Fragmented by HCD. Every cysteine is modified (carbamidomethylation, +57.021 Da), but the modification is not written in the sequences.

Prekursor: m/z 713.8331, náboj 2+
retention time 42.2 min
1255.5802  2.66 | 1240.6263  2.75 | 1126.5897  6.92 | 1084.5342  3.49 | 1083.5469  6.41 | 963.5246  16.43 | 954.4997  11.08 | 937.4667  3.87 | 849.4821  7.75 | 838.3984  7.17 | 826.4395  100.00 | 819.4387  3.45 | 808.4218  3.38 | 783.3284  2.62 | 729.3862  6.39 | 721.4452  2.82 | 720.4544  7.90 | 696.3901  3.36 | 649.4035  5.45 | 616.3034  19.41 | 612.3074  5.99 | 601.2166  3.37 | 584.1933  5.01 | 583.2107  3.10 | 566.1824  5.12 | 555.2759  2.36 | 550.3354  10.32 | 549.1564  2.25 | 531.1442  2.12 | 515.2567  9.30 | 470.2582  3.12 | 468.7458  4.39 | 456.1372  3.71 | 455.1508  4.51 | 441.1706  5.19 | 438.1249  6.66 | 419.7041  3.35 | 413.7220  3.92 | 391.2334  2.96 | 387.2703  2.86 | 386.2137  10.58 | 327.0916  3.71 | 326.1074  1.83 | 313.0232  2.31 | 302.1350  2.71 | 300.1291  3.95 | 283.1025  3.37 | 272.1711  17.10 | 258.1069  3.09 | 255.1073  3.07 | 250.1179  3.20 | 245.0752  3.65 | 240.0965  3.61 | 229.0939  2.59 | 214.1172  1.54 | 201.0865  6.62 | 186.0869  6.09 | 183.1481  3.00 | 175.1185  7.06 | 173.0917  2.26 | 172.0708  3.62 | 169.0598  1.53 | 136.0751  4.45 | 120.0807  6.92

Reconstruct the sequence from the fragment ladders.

Precursor m/z = 713.8331, charge = 2+, neutral mass = 1425.652 Da.

y-ion series, C-terminus onward, starting at 19.018 (water plus a proton):
y1 175.1185: +156.1007 = R
y2 272.1711: +97.0526 = P
y3 386.2137: +114.0426 = N
y4 515.2567: +129.0430 = E
y5 616.3034: +101.0467 = T
y6 729.3862: +113.0828 = L/I
y7 826.4395: +97.0533 = P
y8 954.4997: +128.0602 = Q
y9 1083.5469: +129.0472 = E
y11 1255.5802: +172.0333 = a gap, perhaps D + G
From the end of the y ladder to the whole peptide (MH+): 171.08 = a gap, perhaps G + N

Here is the b series, read from the N-terminus and starting from a proton (1.007):
b2 172.0708: +171.0635 = a gap, perhaps G + N
b3 229.0939: +57.0231 = G
b? 601.2166: +372.1227 = a gap of unknown composition

Joining the ladders at b 229.0939 and y 1083.5469: 115.03 = D

Sequence with mass gaps: [171.0635 Da]GDEQPLTENPR. Any L could be I.

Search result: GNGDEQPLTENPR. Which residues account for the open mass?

171.0635 = GN (calculated 171.064)
Whole peptide: calculated 1425.648 Da, measured 1425.652.

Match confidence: 0.99
Identified fragments: 175.1185 is y1 | 272.1711 is y2 | 386.2137 is y3 | 515.2567 is y4 | 616.3034 is y5 | 729.3862 is y6 | 826.4395 is y7 | 413.7220 is y7 2+ | 954.4997 is y8 | 1083.5469 is y9 | 1255.5802 is y11 | 172.0708 is b2 | 229.0939 is b3 | 601.2166 is b6 | 808.4218 is y7-H2O | 937.4667 is y8-NH3 | 468.7458 is y8-H2O 2+ | 326.1074 is b4-H2O | 327.0916 is b4-NH3 | 455.1508 is b5-H2O | 456.1372 is b5-NH3 | 583.2107 is b6-H2O | 584.1933 is b6-NH3 | 240.0965 is internal-EQ-H2O | 245.0752 is internal-DE | 258.1069 is internal-EQ | 555.2759 is internal-PLTEN